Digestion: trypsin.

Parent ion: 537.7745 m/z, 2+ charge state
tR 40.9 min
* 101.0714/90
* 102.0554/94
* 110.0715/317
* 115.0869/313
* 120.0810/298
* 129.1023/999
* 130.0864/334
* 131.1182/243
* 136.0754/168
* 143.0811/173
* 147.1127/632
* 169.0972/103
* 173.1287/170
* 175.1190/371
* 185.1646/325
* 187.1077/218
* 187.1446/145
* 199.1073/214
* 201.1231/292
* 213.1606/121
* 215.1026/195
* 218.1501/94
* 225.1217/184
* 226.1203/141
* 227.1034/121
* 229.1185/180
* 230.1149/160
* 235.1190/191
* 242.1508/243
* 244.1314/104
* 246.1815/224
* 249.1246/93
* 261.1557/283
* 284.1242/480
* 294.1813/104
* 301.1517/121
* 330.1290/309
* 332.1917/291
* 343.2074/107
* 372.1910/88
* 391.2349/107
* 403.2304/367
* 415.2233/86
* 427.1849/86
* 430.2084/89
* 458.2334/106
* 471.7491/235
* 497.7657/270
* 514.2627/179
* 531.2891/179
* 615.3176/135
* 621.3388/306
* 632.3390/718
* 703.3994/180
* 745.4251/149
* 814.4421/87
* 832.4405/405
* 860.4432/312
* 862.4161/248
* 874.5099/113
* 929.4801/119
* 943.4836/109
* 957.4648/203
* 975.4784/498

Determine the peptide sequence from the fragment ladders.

The precursor at m/z 537.7745 with charge 2+ has a neutral mass of 1073.534 Da.

Series: y; read from: C-terminus; start: water plus a proton (19.018):
y1 147.1127: +128.0949 = K
y2 261.1557: +114.0430 = N
y3 332.1917: +71.0360 = A
y4 403.2304: +71.0387 = A
y5 531.2891: +128.0587 = Q
y6 632.3390: +101.0499 = T
y7 745.4251: +113.0861 = L/I
y8 860.4432: +115.0181 = D
y9 975.4784: +115.0352 = a mass that would fit D
Interval from the last y ion to the full peptide (MH+): 99.06 = V

The b series goes from the N-terminus, and its starting value is a proton (1.007):
b2 215.1026: +214.0953 = possibly D + V
b3 330.1290: +115.0264 = D

Putting the steps together: V[115.0352]DLTQAANK. This is not a full sequence. Each L may be isoleucine.

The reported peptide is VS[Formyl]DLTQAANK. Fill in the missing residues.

115.0352 Da is S[Formyl], whose residues add up to 115.027.
Peptide mass: 1073.535 Da (calculated).

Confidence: 0.85
Could also be: [Formyl]-VSDLTQAANK - 0.05
Assignments (top candidate):
129.1023	y1-H2O
632.3390	y6
147.1127	y1
975.4784	y9
403.2304	y4
130.0864	y1-NH3
860.4432	y8
330.1290	b3
332.1917	y3
261.1557	y2
187.1077	a2
957.4648	y9-H2O
215.1026	b2
531.2891	y5
514.2627	y5-NH3
745.4251	y7
301.1517	int(TQA)
244.1314	y2-NH3
101.0714	immonium Q